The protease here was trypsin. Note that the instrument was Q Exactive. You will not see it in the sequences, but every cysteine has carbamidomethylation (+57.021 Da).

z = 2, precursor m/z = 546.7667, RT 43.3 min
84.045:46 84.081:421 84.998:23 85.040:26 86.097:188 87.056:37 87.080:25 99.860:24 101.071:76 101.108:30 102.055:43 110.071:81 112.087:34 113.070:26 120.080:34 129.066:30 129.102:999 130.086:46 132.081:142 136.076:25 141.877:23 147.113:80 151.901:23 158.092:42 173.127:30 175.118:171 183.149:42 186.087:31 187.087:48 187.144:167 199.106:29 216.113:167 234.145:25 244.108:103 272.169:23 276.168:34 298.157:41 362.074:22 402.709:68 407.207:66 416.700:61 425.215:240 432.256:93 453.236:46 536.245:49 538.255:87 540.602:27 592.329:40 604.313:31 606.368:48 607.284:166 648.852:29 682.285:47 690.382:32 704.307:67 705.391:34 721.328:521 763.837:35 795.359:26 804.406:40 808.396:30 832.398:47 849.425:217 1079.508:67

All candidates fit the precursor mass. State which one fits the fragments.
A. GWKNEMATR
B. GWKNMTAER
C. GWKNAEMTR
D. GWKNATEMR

Candidate C: GWKNAEMTR. A count of matched b and y ions gives 7 for A, 6 for B, 9 for C and 7 for D.

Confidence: 99%
Fragment annotation: 721.328 -> y6, 84.081 -> Imm-K-NH3, 425.215 -> y7 2+, 849.425 -> y7, 175.118 -> y1, 216.113 -> a2, 607.284 -> y5, 244.108 -> b2, 538.255 -> precursor-NH3 2+, 704.307 -> y6-NH3, 407.207 -> y3, 416.700 -> y7-NH3 2+, 536.245 -> y4, 832.398 -> y7-NH3, 84.045 -> Imm-E-H2O, 102.055 -> Imm-E, 158.092 -> y1-NH3, 87.056 -> Imm-N, 276.168 -> y2, 112.087 -> Imm-R-NH3, 101.108 -> Imm-K